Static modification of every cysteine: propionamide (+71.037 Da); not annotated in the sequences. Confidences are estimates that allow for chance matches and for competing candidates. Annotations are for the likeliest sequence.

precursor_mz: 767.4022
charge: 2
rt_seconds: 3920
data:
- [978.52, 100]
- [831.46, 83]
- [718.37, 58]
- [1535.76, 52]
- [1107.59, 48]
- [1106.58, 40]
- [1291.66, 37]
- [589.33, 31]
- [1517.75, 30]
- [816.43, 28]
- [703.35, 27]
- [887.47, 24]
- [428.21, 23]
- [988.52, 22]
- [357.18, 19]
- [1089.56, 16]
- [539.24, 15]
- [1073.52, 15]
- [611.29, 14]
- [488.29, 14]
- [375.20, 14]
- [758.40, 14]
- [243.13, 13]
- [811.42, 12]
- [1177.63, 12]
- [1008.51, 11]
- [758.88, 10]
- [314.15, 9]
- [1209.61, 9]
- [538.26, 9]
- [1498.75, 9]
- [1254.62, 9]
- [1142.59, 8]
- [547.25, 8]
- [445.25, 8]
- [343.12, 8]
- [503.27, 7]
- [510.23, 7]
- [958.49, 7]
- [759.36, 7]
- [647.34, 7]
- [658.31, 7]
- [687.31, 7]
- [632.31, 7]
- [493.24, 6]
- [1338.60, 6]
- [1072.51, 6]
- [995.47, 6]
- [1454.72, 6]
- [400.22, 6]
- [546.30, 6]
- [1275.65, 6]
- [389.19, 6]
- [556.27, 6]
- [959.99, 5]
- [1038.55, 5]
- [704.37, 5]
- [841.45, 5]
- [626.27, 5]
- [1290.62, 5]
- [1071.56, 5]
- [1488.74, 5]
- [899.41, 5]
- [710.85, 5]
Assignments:
  375.20 y3 +EAR
  488.29 y4 +I
  589.33 y5 +T
  718.37 y6 +E
  831.46 y7 +L
  978.52 y8 +F
  1106.58 y9 +Q
  1177.63 y10 +A
  1291.66 y11 +N
  710.85 y12^2 +E
  243.13 b2 +IE
  357.18 b3 +N
  428.21 b4 +A
  556.27 b5 +Q
  703.35 b6 +F
  816.43 b7 +L
  1089.56 y9-NH3
  538.26 b5-H2O
  539.24 b5-NH3
  1142.59 b10-NH3
  400.22 a4
  758.40 precursor-H2O^2
  758.88 precursor-NH3^2
  314.15 int NAQ
  1107.59 y9 iso1
Plausible peptides:
- IENAQFLETIEAR (very high)
Chemical formula: C67H108N18O23
Theoretical neutral mass: 1532.7835 Da
Share of listed intensity explained: 63%
Cleavages seen: 10 of 12
Protein: Cilia- and flagella-associated protein 263 (CFAP263, Q9H0I3)
Position in protein: 227-239
Taxon: Homo sapiens
Observed mass: 1532.790 Da
Order not shown by the fragments: E11-R13

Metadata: Source species: Homo sapiens. Experimental condition: material: cerebral cortex; clinical group: chronic traumatic encephalopathy; extract: sarkosyl-insoluble fraction. The proteins were cleaved with trypsin. The mass spectrometer used for acquisition was timsTOF Pro.